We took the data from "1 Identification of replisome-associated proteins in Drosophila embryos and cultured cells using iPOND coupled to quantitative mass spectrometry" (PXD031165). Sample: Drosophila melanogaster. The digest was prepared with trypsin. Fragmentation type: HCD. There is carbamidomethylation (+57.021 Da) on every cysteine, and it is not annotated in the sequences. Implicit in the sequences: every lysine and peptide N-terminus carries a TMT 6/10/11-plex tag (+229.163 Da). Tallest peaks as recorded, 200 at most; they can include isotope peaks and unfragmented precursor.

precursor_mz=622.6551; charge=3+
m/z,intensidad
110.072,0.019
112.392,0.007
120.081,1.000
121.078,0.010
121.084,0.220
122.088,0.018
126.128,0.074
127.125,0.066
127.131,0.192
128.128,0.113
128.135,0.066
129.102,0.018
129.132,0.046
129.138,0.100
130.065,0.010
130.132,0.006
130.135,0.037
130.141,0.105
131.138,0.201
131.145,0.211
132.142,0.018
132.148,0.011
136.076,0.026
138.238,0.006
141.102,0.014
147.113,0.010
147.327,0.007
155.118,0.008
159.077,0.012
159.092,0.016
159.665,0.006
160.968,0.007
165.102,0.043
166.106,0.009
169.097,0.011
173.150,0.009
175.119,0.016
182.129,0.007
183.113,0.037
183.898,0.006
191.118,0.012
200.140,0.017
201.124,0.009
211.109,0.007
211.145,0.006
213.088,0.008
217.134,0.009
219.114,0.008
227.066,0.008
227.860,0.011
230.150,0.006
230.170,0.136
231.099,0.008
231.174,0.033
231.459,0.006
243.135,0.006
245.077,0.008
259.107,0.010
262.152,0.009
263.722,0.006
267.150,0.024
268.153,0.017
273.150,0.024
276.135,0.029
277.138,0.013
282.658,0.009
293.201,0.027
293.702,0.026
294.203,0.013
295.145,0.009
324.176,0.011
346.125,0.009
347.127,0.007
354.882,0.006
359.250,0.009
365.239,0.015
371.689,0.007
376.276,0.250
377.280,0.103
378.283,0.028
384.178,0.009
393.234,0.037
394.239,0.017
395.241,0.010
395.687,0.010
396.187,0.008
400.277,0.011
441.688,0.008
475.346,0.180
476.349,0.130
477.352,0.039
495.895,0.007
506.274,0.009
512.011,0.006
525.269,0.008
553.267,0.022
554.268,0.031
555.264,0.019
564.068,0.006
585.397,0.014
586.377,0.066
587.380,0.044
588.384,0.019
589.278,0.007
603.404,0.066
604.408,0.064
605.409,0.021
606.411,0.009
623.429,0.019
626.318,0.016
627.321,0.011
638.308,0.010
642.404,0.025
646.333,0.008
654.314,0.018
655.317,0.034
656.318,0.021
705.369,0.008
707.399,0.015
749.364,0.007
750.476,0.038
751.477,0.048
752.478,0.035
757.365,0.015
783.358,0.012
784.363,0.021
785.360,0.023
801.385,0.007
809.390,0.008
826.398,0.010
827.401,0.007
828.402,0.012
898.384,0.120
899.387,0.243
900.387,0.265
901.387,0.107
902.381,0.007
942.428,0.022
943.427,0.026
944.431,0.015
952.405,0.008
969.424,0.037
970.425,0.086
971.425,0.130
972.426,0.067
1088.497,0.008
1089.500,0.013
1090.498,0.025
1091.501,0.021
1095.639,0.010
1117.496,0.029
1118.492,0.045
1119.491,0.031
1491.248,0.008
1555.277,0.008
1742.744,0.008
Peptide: YCTEDAFFQVK
Posterior probability: 0.99
Molecular formula: C80[13C]8H130N16[15N]2O24S | Calculated mass: 1864.9435 Da | Precursor mass error: -0.0 ppm | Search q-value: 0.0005 | Species: Drosophila melanogaster | Order taken from the database: none
Fragment matches:
Imm-F	120.081
Imm-F 13C	121.084
Imm-F 13C2	122.088
reporter ion	126.128
reporter ion	127.125
reporter ion	127.131
reporter ion	128.128
reporter ion	128.135
reporter ion	129.132
reporter ion	129.138
reporter ion	130.132
reporter ion	130.135
reporter ion	130.141
reporter ion	131.138
reporter ion	131.145
reporter ion 13C	132.142
reporter ion 13C	132.148
Imm-Y	136.076
internal AF-CO	191.118
internal TE-H2O	213.088
internal AF	219.114
internal ED-H2O	227.066
cleaved tag	230.170
internal TE	231.099
cleaved tag 13C	231.174
internal ED	245.077
internal FF-CO	267.150
internal FQ	276.135
internal FQ 13C	277.138
internal FF	295.145
internal TED	346.125
y1-NH3	359.250
a1	365.239
y1	376.276
y1 13C	377.280
y1 13C2	378.283
b1	393.234
b1 13C	394.239
y2	475.346
a2	525.269
b2	553.267
y3-H2O	585.397
y3-NH3	586.377
y3-NH3 13C	587.380
y3-NH3 13C2	588.384
y3	603.404
a3	626.318
a3 13C	627.321
b3	654.314
y4	750.476
b4	783.358
b5	898.384
b6	969.424